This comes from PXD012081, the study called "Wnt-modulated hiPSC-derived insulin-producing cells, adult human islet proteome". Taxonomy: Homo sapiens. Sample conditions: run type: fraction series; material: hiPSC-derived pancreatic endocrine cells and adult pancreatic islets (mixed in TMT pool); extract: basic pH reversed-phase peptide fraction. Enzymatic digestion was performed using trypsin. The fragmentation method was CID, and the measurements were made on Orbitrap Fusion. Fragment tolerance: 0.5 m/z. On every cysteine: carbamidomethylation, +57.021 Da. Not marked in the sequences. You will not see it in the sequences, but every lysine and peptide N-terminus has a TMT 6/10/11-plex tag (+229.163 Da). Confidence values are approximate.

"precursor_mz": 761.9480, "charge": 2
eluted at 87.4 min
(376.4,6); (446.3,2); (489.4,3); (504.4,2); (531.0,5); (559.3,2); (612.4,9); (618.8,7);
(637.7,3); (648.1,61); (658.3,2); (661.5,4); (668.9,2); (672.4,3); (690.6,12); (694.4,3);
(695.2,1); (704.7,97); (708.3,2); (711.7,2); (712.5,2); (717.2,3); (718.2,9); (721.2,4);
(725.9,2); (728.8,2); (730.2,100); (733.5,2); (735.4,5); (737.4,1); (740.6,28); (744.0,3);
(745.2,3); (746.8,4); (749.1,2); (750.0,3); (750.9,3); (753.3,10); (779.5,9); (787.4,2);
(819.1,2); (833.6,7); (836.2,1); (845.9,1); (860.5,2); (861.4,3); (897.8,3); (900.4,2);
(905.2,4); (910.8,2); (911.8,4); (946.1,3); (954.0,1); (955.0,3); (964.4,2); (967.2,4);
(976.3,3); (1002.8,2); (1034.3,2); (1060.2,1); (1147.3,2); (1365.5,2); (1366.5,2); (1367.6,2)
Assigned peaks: 376.4: y_1 +K, 704.7: y_4 +SLQ, 559.3: b_3 +SEI, 672.4: b_4 +L, 833.6: y_5-H2O
Match: SEILM[Oxidation]SLQK [0.90]; or LESLM[Oxidation]QSLK [0.05]
Another sequence also explains some of the peaks.
Modifications: oxidation on M5
Elemental formula: C61[13C]8H121N13[15N]2O20S
Calculated monoisotopic mass: 1521.8842 Da
Matched intensity: 24%
Bond coverage: 4 of 8
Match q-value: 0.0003
Taxon: Homo sapiens
Observed mass: 1521.881 Da
Order taken from the database: S1-I3, S6-Q8